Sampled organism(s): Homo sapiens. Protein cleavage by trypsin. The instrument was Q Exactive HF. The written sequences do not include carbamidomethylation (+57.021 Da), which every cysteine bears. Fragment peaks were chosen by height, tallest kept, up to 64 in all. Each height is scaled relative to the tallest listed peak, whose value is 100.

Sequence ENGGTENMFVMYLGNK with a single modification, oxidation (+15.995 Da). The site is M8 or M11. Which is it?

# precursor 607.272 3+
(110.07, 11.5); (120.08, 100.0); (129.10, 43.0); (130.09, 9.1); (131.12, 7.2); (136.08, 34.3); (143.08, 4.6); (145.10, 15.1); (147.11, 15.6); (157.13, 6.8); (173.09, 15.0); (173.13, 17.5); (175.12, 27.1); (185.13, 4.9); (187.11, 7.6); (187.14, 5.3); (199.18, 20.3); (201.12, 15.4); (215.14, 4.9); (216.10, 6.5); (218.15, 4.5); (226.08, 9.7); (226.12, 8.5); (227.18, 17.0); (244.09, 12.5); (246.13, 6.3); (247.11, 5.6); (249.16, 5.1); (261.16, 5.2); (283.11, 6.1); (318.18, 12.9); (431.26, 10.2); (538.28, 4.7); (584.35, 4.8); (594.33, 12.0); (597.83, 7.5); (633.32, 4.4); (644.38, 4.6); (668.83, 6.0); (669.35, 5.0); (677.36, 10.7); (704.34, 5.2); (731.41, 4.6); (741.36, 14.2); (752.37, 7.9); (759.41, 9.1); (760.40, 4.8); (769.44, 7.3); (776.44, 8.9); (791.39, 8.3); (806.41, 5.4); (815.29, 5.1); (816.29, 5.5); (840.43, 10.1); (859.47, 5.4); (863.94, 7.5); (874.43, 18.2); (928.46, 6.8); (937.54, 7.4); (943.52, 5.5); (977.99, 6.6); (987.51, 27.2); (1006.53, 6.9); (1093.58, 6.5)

The location is M11: ENGGTENMFVM[Oxidation]YLGNK. Supporting ion data: y6 at 741.36, y7 at 840.43 and y8 at 987.51. Fit: M11, not M8.

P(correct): 99%
Fragment ions:
y1: 147.11
y2: 261.16
y3: 318.18
y4: 431.26
y5: 594.33
y6: 741.36
y7: 840.43
y8: 987.51
b2: 244.09
y1-H2O: 129.10
y1-NH3: 130.09
y7-CH4SO: 776.44
b2-H2O: 226.08
b8-NH3: 816.29
a2: 216.10
imm. F: 120.08
imm. Y: 136.08